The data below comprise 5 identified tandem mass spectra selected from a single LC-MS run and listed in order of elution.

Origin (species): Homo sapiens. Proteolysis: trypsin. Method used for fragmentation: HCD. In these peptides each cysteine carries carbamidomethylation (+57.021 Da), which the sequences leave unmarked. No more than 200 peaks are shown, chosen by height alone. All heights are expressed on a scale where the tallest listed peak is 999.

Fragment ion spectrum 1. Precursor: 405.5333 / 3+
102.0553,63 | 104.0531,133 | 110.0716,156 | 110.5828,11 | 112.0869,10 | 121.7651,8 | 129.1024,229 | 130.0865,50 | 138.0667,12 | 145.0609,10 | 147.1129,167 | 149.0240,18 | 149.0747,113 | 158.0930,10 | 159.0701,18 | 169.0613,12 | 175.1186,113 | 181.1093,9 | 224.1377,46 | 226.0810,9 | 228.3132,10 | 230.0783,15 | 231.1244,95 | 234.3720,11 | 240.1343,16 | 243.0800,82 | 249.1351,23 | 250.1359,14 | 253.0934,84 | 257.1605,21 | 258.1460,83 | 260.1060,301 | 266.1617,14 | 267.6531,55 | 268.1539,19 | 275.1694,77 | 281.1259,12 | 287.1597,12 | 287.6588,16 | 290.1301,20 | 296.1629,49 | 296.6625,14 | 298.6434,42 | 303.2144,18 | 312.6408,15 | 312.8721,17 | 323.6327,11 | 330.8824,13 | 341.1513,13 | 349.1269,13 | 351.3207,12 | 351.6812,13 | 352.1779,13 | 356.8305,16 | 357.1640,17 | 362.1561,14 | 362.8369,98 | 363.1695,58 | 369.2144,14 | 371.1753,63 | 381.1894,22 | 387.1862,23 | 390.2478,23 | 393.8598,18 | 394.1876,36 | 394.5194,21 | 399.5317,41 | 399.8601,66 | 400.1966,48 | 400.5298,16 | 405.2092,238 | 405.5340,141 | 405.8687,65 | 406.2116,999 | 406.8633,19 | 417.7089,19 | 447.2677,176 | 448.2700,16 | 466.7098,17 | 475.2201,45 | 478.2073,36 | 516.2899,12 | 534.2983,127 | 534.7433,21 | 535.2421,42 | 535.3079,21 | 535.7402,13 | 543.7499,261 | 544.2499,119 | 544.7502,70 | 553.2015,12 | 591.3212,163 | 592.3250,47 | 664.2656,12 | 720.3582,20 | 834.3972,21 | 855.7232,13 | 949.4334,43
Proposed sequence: KHDNEGSGSKR, 0.99
Modifications: none
Monoisotopic mass: 1213.5800 Da
Explained intensity: 45%
Protein match: X-ray repair cross-complementing protein 6 (XRCC6, P12956)
Stretches of unproven order: none
Peak annotations:
m/z 102.0553: E immonium
m/z 110.0716: H immonium
m/z 112.0869: R-NH3 immonium
m/z 145.0609: int(GS)
m/z 158.0930: y1-NH3
m/z 175.1186: y1
m/z 224.1377: y4++
m/z 230.0783: int(DN)
m/z 249.1351: b2-NH3
m/z 253.0934: int(HD)
m/z 266.1617: b2
m/z 267.6531: y5++
m/z 268.1539: y5++ iso1
m/z 287.1597: y6-H2O++
m/z 296.1629: y6++
m/z 296.6625: y6++ iso1
m/z 303.2144: y2
m/z 312.6408: b5++
m/z 341.1513: b6++
m/z 351.6812: y7-H2O++
m/z 362.8369: y10+++
m/z 363.1695: y10+++ iso1
m/z 381.1894: b3
m/z 390.2478: y3
m/z 399.5317: prec-H2O+++
m/z 399.8601: prec-NH3+++
m/z 400.1966: prec-NH3+++ iso1
m/z 400.5298: prec-NH3+++ iso2
m/z 405.5340: prec+++
m/z 405.8687: prec+++ iso1
m/z 417.7089: y8++
m/z 447.2677: y4
m/z 448.2700: y4 iso1
m/z 466.7098: y9-NH3++
m/z 475.2201: y9++
m/z 478.2073: b4-NH3
m/z 516.2899: y5-H2O
m/z 534.2983: y5
m/z 534.7433: y10-H2O++
m/z 535.2421: y10-NH3++
m/z 535.7402: y10-NH3++ iso1
m/z 543.7499: y10++
m/z 544.2499: y10++ iso1
m/z 544.7502: y10++ iso2
m/z 591.3212: y6
m/z 592.3250: y6 iso1
m/z 664.2656: b6-NH3
m/z 720.3582: y7
m/z 949.4334: y9

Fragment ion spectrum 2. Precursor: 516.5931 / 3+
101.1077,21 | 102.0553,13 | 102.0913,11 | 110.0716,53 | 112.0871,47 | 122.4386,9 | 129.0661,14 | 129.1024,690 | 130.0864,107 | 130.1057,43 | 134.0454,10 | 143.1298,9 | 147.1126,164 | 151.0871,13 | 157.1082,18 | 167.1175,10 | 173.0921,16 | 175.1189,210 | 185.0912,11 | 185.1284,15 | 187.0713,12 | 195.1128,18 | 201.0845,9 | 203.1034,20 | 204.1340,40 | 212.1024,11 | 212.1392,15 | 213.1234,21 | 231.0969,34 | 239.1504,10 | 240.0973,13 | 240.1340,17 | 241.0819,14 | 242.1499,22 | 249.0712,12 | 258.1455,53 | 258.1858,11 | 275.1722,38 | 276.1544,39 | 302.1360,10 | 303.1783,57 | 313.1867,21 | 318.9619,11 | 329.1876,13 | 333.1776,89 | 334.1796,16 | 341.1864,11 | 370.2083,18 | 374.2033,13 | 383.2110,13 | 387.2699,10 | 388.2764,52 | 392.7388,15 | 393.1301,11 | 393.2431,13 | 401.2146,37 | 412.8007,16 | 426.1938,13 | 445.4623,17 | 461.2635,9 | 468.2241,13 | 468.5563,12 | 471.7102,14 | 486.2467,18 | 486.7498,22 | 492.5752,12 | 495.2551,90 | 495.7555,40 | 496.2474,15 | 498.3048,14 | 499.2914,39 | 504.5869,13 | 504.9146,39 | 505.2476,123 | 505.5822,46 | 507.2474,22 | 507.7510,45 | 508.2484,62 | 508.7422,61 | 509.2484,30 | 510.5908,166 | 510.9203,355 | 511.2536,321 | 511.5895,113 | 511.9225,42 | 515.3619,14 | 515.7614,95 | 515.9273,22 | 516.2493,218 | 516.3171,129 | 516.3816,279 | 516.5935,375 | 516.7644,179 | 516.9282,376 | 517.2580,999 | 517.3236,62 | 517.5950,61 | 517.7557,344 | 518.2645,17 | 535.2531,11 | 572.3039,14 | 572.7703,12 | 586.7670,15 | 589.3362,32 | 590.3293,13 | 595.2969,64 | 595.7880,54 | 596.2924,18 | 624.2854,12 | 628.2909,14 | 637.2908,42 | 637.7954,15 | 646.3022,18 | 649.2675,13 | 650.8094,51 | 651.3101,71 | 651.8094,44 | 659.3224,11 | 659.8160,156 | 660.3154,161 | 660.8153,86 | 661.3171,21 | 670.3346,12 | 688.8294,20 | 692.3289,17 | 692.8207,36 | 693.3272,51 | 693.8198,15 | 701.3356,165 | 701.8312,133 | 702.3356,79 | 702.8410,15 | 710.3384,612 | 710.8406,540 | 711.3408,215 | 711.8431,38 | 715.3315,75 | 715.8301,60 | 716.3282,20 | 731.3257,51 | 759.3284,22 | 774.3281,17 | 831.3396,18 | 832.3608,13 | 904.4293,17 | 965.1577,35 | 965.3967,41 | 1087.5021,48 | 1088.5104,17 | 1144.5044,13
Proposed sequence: KTEAEERDQKGEK, 0.99
Modifications: none
Monoisotopic mass: 1546.7587 Da
Explained intensity: 57%
Protein match: Protein RRP5 homolog (PDCD11, Q14690)
Stretches of unproven order: A4-E5, E6-D8
Peak annotations:
m/z 101.1077: a1
m/z 102.0553: E immonium
m/z 112.0871: R-NH3 immonium
m/z 129.1024: y1-H2O
m/z 130.0864: y1-NH3
m/z 130.1057: y1-H2O iso1
m/z 147.1126: y1
m/z 187.0713: int(GE)
m/z 203.1034: int(TE-CO)
m/z 212.1392: b2-H2O
m/z 213.1234: b2-NH3
m/z 231.0969: int(TE)
m/z 258.1455: y2-H2O
m/z 276.1544: y2
m/z 302.1360: int(TEA)
m/z 333.1776: y3
m/z 334.1796: y3 iso1
m/z 341.1864: b3-H2O
m/z 471.7102: b8-NH3++
m/z 486.2467: y8-H2O++
m/z 486.7498: y8-H2O++ iso1
m/z 495.2551: y8++
m/z 495.7555: y8++ iso1
m/z 510.5908: prec-H2O+++
m/z 510.9203: prec-NH3+++
m/z 511.2536: prec-NH3+++ iso1
m/z 511.5895: prec-NH3+++ iso2
m/z 511.9225: prec-NH3+++ iso3
m/z 516.5935: prec+++
m/z 516.9282: prec+++ iso1
m/z 535.2531: b9-H2O++
m/z 572.3039: y5-NH3
m/z 589.3362: y5
m/z 595.2969: y10++
m/z 650.8094: y11-H2O++
m/z 651.3101: y11-NH3++
m/z 651.8094: y11-NH3++ iso1
m/z 659.8160: y11++
m/z 660.3154: y11++ iso1
m/z 660.8153: y11++ iso2
m/z 661.3171: y11++ iso3
m/z 692.3289: b12-H2O++
m/z 692.8207: b12-NH3++
m/z 693.3272: b12-NH3++ iso1
m/z 701.3356: b12++
m/z 701.8312: b12++ iso1
m/z 702.3356: b12++ iso2
m/z 702.8410: b12++ iso3
m/z 710.3384: y12++
m/z 710.8406: y12++ iso1
m/z 711.3408: y12++ iso2
m/z 711.8431: y12++ iso3
m/z 1087.5021: b9
m/z 1088.5104: b9 iso1

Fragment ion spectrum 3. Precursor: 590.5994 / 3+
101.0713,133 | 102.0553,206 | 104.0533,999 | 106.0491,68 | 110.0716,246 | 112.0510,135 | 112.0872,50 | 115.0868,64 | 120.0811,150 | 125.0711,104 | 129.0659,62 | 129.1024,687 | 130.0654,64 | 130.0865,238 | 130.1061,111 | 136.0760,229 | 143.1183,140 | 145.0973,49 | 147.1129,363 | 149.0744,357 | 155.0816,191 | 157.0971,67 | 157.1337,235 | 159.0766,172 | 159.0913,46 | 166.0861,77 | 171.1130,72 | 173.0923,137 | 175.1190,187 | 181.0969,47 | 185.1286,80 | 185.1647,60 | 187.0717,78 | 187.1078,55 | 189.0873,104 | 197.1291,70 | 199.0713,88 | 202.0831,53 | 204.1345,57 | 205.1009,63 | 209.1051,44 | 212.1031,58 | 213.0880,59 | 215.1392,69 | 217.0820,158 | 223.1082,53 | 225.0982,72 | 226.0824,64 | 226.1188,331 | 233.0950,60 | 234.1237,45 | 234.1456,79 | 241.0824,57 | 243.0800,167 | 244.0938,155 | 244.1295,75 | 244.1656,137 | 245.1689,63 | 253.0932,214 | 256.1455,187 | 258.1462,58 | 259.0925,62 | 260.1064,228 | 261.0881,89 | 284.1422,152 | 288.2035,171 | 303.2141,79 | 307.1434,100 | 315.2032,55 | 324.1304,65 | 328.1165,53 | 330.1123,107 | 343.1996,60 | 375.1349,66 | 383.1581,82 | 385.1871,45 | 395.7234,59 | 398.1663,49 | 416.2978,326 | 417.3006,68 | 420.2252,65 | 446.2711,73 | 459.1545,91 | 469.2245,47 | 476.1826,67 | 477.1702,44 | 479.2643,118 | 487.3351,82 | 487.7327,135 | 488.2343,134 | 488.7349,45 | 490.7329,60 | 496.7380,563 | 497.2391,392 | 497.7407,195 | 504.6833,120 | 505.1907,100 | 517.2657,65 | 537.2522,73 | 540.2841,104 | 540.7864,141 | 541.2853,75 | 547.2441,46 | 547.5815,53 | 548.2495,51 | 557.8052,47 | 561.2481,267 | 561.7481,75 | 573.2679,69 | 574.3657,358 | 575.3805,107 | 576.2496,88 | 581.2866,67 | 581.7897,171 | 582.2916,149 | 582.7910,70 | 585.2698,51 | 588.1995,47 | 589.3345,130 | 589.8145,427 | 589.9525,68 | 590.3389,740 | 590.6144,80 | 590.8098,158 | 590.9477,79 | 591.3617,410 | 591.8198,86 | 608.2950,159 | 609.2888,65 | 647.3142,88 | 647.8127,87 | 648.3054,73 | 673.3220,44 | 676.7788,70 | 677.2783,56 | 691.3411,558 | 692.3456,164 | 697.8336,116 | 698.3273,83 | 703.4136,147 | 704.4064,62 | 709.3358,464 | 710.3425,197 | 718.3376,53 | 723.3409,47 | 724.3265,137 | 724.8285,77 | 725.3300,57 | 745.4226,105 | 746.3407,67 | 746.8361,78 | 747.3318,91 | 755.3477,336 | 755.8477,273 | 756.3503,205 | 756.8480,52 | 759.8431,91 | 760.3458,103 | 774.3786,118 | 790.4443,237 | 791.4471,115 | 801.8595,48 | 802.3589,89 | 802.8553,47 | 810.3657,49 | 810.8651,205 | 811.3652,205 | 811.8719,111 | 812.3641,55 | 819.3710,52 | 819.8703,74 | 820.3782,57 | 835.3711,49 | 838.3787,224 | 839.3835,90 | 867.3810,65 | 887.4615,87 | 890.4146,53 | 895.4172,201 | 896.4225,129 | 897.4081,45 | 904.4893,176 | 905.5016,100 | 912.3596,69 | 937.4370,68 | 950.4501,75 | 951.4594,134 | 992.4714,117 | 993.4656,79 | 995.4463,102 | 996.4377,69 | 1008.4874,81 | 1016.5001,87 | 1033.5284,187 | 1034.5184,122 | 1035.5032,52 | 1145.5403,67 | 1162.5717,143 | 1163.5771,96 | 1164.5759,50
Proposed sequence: MQDTMEENSESALRK via the M+1 peak, 0.90
Modifications: none
Monoisotopic mass: 1767.7767 Da
Explained intensity: 33%
Protein match: Tyrosine-protein phosphatase non-receptor type 2 (PTPN2, P17706)
Stretches of unproven order: none
Peak annotations:
m/z 101.0713: Q immonium
m/z 102.0553: E immonium
m/z 104.0533: M immonium
m/z 112.0872: R-NH3 immonium
m/z 129.1024: y1-H2O
m/z 130.0865: y1-NH3
m/z 130.1061: y1-H2O iso1
m/z 147.1129: y1
m/z 243.0800: b2-NH3
m/z 260.1064: b2
m/z 303.2141: y2
m/z 343.1996: y6-H2O++
m/z 375.1349: b3
m/z 395.7234: y7++
m/z 416.2978: y3
m/z 417.3006: y3 iso1
m/z 459.1545: b4-NH3
m/z 476.1826: b4
m/z 487.3351: y4
m/z 517.2657: y9++
m/z 574.3657: y5
m/z 581.7897: y10++
m/z 582.2916: y10++ iso1
m/z 582.7910: y10++ iso2
m/z 647.3142: y11++
m/z 647.8127: y11++ iso1
m/z 697.8336: y12++
m/z 703.4136: y6
m/z 746.3407: y13-H2O++
m/z 746.8361: y13-NH3++
m/z 747.3318: y13-NH3++ iso1
m/z 755.3477: y13++
m/z 755.8477: y13++ iso1
m/z 756.3503: y13++ iso2
m/z 756.8480: y13++ iso3
m/z 790.4443: y7
m/z 791.4471: y7 iso1
m/z 810.3657: y14-H2O++
m/z 810.8651: y14-NH3++
m/z 811.3652: y14-NH3++ iso1
m/z 811.8719: y14-NH3++ iso2
m/z 819.3710: y14++
m/z 819.8703: y14++ iso1
m/z 820.3782: y14++ iso2
m/z 887.4615: y8-NH3
m/z 904.4893: y8
m/z 1016.5001: y9-NH3
m/z 1033.5284: y9
m/z 1145.5403: y10-NH3
m/z 1162.5717: y10
m/z 1163.5771: y10 iso1
m/z 1164.5759: y10 iso2

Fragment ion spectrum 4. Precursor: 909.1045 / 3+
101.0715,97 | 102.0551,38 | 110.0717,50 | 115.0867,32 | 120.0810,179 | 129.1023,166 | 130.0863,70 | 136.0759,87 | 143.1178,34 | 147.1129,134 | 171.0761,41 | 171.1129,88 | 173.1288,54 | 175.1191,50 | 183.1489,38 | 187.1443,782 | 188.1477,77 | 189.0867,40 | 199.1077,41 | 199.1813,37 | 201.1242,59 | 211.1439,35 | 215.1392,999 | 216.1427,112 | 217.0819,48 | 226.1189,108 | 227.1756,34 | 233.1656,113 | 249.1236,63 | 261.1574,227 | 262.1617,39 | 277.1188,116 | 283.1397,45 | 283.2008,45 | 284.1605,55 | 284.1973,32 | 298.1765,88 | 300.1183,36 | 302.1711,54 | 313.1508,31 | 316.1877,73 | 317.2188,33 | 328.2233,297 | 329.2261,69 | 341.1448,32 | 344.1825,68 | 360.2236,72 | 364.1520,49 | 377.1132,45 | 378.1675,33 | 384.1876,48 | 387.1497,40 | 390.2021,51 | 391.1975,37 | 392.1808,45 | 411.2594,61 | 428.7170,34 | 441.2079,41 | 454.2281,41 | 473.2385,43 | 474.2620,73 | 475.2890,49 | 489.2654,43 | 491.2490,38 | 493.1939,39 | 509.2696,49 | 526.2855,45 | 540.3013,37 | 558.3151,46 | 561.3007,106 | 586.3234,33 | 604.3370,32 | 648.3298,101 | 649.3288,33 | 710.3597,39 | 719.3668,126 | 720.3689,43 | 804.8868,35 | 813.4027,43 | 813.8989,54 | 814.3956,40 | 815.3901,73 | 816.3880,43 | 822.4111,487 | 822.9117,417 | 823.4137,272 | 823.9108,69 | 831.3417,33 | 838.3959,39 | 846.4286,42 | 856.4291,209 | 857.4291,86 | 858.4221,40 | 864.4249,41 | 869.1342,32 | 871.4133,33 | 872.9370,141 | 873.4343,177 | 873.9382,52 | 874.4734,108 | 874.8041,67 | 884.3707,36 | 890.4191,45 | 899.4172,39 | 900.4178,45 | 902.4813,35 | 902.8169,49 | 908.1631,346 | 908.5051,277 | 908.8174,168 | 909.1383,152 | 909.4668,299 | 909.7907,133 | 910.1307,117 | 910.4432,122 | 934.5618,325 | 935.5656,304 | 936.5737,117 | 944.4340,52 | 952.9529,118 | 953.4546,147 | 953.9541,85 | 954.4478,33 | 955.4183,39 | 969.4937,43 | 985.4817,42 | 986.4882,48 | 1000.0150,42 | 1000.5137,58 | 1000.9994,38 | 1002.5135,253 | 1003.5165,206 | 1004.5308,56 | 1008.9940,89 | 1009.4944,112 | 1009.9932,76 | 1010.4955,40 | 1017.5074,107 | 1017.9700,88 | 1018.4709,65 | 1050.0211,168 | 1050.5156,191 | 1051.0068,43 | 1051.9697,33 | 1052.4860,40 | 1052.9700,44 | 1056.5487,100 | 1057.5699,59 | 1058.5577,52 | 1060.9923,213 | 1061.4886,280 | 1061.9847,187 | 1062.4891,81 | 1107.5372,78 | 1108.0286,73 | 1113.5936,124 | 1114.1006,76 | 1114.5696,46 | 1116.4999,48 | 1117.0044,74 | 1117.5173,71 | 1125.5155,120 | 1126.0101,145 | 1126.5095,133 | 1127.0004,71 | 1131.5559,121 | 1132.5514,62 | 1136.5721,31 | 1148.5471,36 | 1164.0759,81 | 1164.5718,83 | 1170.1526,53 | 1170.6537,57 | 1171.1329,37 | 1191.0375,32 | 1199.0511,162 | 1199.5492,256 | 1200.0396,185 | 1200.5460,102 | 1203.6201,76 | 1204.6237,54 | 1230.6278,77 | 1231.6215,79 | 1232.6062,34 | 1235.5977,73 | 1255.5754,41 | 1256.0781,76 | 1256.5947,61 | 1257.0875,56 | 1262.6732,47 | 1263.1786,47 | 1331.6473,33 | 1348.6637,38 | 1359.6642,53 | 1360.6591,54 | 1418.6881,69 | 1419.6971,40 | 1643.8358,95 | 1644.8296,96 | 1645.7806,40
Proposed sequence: TLIFESECTPQSQFSIHASSNVNK via the M+1 peak, 0.90
Modifications: only the fixed ones
Monoisotopic mass: 2723.2861 Da
Explained intensity: 53%
Protein match: tRNA (guanine(27)-N(2))-dimethyltransferase (TRMT1L, Q7Z2T5)
Stretches of unproven order: T1-L2, S6-E7, P10-Q11
Peak annotations:
m/z 101.0715: Q immonium
m/z 102.0551: E immonium
m/z 110.0717: H immonium
m/z 120.0810: F immonium
m/z 129.1023: y1-H2O
m/z 130.0863: y1-NH3
m/z 147.1129: y1
m/z 171.1129: int(TP-CO)
m/z 173.1288: int(SI-CO)
m/z 187.1443: a2
m/z 188.1477: a2 iso1
m/z 189.0867: int(ES-CO)
m/z 199.1077: int(TP)
m/z 199.1813: int(LI-CO)
m/z 201.1242: int(SI)
m/z 215.1392: b2
m/z 216.1427: b2 iso1
m/z 217.0819: int(ES)
m/z 226.1189: int(PQ)
m/z 227.1756: int(LI)
m/z 249.1236: int(FE-CO)
m/z 261.1574: y2
m/z 262.1617: y2 iso1
m/z 277.1188: int(FE)
m/z 313.1508: int(PQS)
m/z 328.2233: b3
m/z 329.2261: b3 iso1
m/z 360.2236: y3
m/z 364.1520: int(FES)
m/z 377.1132: int(SEC)
m/z 390.2021: int(IFE)
m/z 428.7170: y8++
m/z 441.2079: int(PQSQ)
m/z 474.2620: y4
m/z 475.2890: b4
m/z 493.1939: int(FESE)
m/z 561.3007: y5
m/z 586.3234: b5-H2O
m/z 604.3370: b5
m/z 648.3298: y6
m/z 649.3288: y6 iso1
m/z 719.3668: y7
m/z 720.3689: y7 iso1
m/z 813.4027: y15-H2O++
m/z 813.8989: y15-NH3++
m/z 814.3956: y15-NH3++ iso1
m/z 822.4111: y15++
m/z 822.9117: y15++ iso1
m/z 823.4137: y15++ iso2
m/z 823.9108: y15++ iso3
m/z 856.4291: y8
m/z 857.4291: y8 iso1
m/z 864.4249: y16-NH3++
m/z 872.9370: y16++
m/z 873.4343: y16++ iso1
m/z 873.9382: y16++ iso2
m/z 944.4340: y17-NH3++
m/z 952.9529: y17++
m/z 953.4546: y17++ iso1
m/z 953.9541: y17++ iso2
m/z 954.4478: y17++ iso3
m/z 969.4937: y9
m/z 1051.9697: y19-H2O++
m/z 1052.4860: y19-NH3++
m/z 1056.5487: y10
m/z 1060.9923: y19++
m/z 1061.4886: y19++ iso1
m/z 1061.9847: y19++ iso2
m/z 1062.4891: y19++ iso3
m/z 1116.4999: y20-H2O++
m/z 1117.0044: b20-H2O++
m/z 1125.5155: y20++
m/z 1126.0101: y20++ iso1
m/z 1126.5095: y20++ iso2
m/z 1199.0511: y21++
m/z 1199.5492: y21++ iso1
m/z 1203.6201: y11
m/z 1204.6237: y11 iso1
m/z 1255.5754: y22++
m/z 1256.0781: y22++ iso1
m/z 1331.6473: y12
m/z 1418.6881: y13
m/z 1419.6971: y13 iso1
m/z 1643.8358: y15
m/z 1644.8296: y15 iso1

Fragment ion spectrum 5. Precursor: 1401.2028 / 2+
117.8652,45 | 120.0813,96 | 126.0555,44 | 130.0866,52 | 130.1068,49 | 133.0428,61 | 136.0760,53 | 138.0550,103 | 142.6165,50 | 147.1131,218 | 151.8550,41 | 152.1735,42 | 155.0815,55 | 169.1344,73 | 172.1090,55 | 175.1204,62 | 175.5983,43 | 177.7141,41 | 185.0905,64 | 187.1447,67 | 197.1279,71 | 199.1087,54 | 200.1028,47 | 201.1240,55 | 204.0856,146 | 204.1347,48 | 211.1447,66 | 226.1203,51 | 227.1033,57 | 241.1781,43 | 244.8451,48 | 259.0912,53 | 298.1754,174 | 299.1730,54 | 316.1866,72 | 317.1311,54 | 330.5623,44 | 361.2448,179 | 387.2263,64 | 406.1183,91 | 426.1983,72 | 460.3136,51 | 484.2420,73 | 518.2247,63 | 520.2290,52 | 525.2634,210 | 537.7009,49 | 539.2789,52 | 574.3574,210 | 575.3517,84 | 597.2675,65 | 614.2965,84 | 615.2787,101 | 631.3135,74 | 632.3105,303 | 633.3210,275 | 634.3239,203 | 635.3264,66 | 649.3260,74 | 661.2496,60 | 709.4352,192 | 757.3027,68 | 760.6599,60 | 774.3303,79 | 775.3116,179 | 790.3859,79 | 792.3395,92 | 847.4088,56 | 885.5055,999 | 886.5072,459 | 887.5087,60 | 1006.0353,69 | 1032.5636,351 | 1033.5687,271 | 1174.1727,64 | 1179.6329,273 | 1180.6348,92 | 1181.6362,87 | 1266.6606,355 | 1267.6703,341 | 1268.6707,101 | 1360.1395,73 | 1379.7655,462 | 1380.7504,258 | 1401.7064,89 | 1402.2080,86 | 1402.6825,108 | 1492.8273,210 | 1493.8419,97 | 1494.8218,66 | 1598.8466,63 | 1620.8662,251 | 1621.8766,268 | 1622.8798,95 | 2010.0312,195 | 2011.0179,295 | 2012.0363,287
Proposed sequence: TTIANMCPEYGAILSFFPVDNVTLK, 0.99
Modifications: only the fixed ones
Monoisotopic mass: 2800.3816 Da
Explained intensity: 65%
Protein match: Iron-responsive element-binding protein 2 (IREB2, P48200)
Stretches of unproven order: T1-I3, N5-M6, P8-A12, P18-D20, T23-L24
Peak annotations:
m/z 120.0813: F immonium
m/z 130.0866: y1-NH3
m/z 133.0428: C(cam) immonium
m/z 136.0760: Y immonium
m/z 147.1131: y1
m/z 169.1344: int(PV-CO)
m/z 185.0905: b2-H2O
m/z 197.1279: int(PV)
m/z 199.1087: int(PE-CO)
m/z 201.1240: int(LS)
m/z 227.1033: int(PE)
m/z 298.1754: b3-H2O
m/z 299.1730: int(IAN)
m/z 316.1866: b3
m/z 317.1311: int(ANM)
m/z 361.2448: y3
m/z 387.2263: b4
m/z 426.1983: int(PVDN)
m/z 460.3136: y4
m/z 484.2420: b5-NH3
m/z 518.2247: int(PEYGA)
m/z 525.2634: int(PVDNV)
m/z 574.3574: y5
m/z 614.2965: b6-H2O
m/z 615.2787: b6-NH3
m/z 631.3135: int(PEYGAI)
m/z 632.3105: b6
m/z 774.3303: b7-H2O
m/z 775.3116: b7-NH3
m/z 792.3395: b7
m/z 885.5055: y8
m/z 886.5072: y8 iso1
m/z 887.5087: y8 iso2
m/z 1032.5636: y9
m/z 1033.5687: y9 iso1
m/z 1179.6329: y10
m/z 1180.6348: y10 iso1
m/z 1181.6362: y10 iso2
m/z 1266.6606: y11
m/z 1267.6703: y11 iso1
m/z 1268.6707: y11 iso2
m/z 1379.7655: y12
m/z 1492.8273: y13
m/z 1493.8419: y13 iso1
m/z 2010.0312: y18
m/z 2011.0179: y18 iso1
m/z 2012.0363: y18 iso2